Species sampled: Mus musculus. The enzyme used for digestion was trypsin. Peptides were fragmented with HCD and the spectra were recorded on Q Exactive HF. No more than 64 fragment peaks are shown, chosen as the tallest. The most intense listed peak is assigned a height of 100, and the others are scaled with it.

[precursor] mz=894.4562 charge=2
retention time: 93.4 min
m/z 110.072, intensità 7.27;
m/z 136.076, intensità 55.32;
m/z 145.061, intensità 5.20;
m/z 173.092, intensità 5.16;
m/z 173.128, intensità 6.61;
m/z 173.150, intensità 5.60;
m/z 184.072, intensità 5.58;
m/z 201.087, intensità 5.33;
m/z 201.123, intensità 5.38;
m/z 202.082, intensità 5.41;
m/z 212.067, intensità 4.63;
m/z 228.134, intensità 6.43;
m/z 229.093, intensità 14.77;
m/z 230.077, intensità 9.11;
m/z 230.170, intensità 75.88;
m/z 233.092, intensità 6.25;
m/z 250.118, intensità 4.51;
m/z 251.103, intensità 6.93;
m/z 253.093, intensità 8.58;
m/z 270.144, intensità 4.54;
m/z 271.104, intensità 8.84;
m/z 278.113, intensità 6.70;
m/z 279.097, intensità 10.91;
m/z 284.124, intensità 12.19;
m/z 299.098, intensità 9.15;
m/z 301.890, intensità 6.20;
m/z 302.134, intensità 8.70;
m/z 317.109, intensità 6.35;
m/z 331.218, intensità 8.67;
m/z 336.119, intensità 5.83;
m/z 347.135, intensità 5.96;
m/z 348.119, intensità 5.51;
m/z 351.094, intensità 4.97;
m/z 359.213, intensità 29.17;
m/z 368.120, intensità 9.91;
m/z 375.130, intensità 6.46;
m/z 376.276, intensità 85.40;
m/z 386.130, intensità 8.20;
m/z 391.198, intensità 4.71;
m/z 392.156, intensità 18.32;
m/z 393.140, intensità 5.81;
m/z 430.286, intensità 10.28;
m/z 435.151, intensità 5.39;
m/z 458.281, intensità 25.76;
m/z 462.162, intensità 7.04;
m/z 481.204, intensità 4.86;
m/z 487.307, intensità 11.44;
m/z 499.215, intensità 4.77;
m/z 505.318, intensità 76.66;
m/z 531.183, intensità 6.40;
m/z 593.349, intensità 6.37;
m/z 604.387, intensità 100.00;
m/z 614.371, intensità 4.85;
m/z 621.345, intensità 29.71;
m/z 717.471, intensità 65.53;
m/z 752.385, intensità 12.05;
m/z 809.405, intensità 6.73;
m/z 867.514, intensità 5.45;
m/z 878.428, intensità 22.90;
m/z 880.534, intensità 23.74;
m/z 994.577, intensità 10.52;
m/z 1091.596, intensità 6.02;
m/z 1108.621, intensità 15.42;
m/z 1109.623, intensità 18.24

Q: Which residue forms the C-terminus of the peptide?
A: K, lysine.

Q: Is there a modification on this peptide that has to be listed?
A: Yes. On the peptide: a TMT 6/10/11-plex tag on K14.

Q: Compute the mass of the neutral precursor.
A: 1786.898 Da, which is the difference m/z − 1.00728 multiplied by 2.

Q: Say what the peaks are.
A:
376.276	y1 +K(tmt)
505.318	y2 +E
604.387	y3 +V
717.471	y4 +I
880.534	y5 +Y
994.577	y6 +N
1108.621	y7 +N
279.097	b2 +YD
336.119	b3 +G
393.140	b4 +G
487.307	y2-18
1091.596	y7-17
375.130	b4-18
462.162	b5-18
251.103	a2
145.061	internal-GS
173.128	internal-SI-28
184.072	internal-GGS-18
201.123	internal-SI
202.082	internal-GGS
228.134	internal-IN
229.093	internal-NN
230.077	internal-DGG
250.118	internal-NY-28
278.113	internal-NY
317.109	internal-DGGS
391.198	internal-NYI
392.156	internal-NNY
136.076	imm(Y)
230.170	intact tag
1109.623	y7 iso1

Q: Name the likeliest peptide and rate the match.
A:
1) YDGGSSINNYIVEK(tmt) 99%